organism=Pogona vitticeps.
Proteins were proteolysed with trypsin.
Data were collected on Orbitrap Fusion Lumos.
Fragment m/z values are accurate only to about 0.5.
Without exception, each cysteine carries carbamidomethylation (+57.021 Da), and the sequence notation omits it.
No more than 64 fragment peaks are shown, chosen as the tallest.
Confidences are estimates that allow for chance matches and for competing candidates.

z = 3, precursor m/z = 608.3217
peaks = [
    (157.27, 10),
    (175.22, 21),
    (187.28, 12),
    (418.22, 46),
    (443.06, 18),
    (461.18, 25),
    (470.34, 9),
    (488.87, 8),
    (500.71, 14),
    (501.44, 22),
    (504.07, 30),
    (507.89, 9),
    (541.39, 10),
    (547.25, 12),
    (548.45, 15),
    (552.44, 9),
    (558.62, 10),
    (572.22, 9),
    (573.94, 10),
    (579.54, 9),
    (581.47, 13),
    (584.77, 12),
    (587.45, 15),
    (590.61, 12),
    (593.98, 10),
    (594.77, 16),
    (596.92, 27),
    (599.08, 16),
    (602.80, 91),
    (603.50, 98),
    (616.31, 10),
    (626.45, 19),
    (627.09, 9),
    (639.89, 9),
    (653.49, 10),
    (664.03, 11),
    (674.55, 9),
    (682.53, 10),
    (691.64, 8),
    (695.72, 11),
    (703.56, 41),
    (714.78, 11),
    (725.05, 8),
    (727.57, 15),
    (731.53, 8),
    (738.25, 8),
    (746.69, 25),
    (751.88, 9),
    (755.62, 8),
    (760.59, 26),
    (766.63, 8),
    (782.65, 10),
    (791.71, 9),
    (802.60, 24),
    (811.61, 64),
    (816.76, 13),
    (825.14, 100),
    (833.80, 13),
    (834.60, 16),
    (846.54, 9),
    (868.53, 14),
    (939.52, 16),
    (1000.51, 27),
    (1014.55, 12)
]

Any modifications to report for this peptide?
None to report.

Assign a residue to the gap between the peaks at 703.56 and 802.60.
The interval measures 99.04 and matches valine (V), residue mass 99.07.

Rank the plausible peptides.
1. ALEEERRHVSAQLER (firm, 99%)

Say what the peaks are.
- 175.22: y1
- 616.31: y5
- 703.56: y6
- 802.60: y7
- 939.52: y8
- 470.34: y8 2+
- 548.45: y9 2+
- 626.45: y10 2+
- 418.22: y10 3+
- 755.62: y12 2+
- 504.07: y12 3+
- 547.25: y13 3+
- 572.22: b5
- 443.06: b7 2+
- 639.89: b11 2+
- 760.59: b13 2+
- 825.14: b14 2+
- 157.27: a2 or y1-H2O
- 602.80: prec-H2O 3+